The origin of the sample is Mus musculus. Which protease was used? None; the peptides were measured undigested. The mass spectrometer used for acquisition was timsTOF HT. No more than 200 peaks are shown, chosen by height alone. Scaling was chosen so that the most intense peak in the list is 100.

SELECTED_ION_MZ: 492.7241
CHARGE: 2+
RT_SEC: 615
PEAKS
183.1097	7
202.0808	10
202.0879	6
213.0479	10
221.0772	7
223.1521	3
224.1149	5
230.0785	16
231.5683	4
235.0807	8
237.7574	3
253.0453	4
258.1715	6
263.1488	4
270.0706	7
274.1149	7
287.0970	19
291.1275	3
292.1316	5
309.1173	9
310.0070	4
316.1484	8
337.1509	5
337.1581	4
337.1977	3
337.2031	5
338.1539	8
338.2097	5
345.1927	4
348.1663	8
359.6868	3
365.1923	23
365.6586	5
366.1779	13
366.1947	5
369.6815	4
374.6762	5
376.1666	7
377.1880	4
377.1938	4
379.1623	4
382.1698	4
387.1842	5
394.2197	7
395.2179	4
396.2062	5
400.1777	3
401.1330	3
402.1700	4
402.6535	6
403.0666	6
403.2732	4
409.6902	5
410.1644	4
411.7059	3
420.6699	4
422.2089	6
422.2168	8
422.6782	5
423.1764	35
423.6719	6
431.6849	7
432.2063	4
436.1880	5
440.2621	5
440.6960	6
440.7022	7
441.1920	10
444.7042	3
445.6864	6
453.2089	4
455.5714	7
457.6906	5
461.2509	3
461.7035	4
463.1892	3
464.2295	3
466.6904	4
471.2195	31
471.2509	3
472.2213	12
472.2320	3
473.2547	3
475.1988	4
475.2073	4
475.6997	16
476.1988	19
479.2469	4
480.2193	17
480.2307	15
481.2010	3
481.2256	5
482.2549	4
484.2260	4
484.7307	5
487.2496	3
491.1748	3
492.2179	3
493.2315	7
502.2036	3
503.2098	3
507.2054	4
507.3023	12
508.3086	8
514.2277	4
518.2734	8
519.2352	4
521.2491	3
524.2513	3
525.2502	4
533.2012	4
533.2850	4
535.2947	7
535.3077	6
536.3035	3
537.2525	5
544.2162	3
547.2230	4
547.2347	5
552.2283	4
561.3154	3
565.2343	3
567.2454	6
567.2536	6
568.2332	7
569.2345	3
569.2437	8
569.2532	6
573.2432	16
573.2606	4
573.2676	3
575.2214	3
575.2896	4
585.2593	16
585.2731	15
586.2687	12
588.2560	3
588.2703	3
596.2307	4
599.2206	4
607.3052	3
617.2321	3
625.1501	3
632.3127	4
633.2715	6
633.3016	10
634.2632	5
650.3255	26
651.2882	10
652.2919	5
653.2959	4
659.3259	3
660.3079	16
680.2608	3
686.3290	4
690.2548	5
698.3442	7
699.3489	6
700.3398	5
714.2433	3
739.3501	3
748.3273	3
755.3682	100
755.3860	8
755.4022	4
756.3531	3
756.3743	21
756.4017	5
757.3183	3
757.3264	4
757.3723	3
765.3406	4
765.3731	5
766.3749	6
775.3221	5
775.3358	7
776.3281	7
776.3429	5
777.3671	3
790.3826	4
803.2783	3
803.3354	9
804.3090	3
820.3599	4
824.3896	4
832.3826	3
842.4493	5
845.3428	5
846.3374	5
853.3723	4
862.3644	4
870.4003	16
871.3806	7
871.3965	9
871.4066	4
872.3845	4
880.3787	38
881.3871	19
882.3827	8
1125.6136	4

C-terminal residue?
S = serine.

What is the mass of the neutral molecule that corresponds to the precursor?
983.434 Da, found by subtracting 1.00728 from the m/z and multiplying the difference by 2.

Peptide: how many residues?
Length: 9 residues.

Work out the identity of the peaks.
221.0772 [y2 +DS] | 471.2195 [y4 +HL] | 585.2593 [y5 +N] | 698.3442 [y6 +L] | 755.3682 [y7 +G] | 870.4003 [y8 +D] | 230.0785 [b2 +ND] | 287.0970 [b3 +G] | 400.1777 [b4 +L] | 514.2277 [b5 +N] | 651.2882 [b6 +H] | 316.1484 [y3-H2O] | 453.2089 [y4-H2O] | 567.2536 [y5-H2O] | 568.2332 [y5-NH3] | 369.6815 [y7-NH3²⁺] | 853.3723 [y8-NH3] | 213.0479 [b2-NH3] | 270.0706 [b3-NH3] | 382.1698 [b4-H2O] | 633.2715 [b6-H2O] | 634.2632 [b6-NH3] | 862.3644 [b8-NH3] | 431.6849 [b8-NH3²⁺] | 202.0808 [a2] | 365.1923 [internal LNH] | 366.1779 [internal HLD] | 422.2168 [internal GLNH] | 480.2193 [internal NHLD] | 366.1947 [internal LNH isotope] | 472.2213 [y4 isotope] | 481.2256 [internal NHLD isotope] | 569.2345 [y5-NH3 isotope] | 652.2919 [b6 isotope] | 653.2959 [b6 2nd isotope] | 699.3489 [y6 isotope] | 871.3965 [y8 isotope] | 871.4066 [y8 isotope]

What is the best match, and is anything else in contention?
NDGLNHLDS
Assignment confidence: 99%